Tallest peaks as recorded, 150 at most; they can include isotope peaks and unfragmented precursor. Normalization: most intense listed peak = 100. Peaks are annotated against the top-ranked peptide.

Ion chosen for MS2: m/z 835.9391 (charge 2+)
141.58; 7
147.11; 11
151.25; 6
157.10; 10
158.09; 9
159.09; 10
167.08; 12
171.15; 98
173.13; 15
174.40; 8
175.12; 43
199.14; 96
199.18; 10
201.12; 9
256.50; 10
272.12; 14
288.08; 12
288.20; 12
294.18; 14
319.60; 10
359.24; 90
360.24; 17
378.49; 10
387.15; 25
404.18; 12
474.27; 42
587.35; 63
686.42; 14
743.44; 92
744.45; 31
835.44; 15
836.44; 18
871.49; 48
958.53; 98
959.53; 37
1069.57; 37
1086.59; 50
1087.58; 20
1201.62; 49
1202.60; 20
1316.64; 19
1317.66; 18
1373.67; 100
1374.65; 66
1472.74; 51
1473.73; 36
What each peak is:
175.12: y(1)
288.20: y(2)
359.24: y(3)
474.27: y(4)
587.35: y(5)
686.42: y(6)
743.44: y(7)
871.49: y(8)
958.53: y(9)
1086.59: y(10)
1201.62: y(11)
1316.64: y(12)
1373.67: y(13)
1472.74: y(14)
199.14: b(2)
158.09: y(1)-17
1069.57: y(10)-17
171.15: a(2)
157.10: VG internal
272.12: VGD internal
288.08: GDD internal
387.15: VGDD internal
360.24: y(3) M+1
744.45: y(7) M+1
959.53: y(9) M+1
Match: VVVGDDQSQGVIDALR
Probability correct: 99%
PTMs: none; Precursor error: +0.1 ppm; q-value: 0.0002; Species: Madurella mycetomatis; Peptide ends: one end was not made by the enzyme

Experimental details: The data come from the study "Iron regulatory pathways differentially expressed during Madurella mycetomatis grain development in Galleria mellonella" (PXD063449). The sample analysed here came from Madurella mycetomatis. Experimental condition: strain: MM55; material: mycelia; treatment: iron limitation; time: 7 days; medium: iron-deplete yeast nitrogen base with glucose and glutamine, pH 6.5; extract: SDS lysate, FASP tryptic digest. Digestion: trypsin. Instrument: Q Exactive (fragmentation by HCD).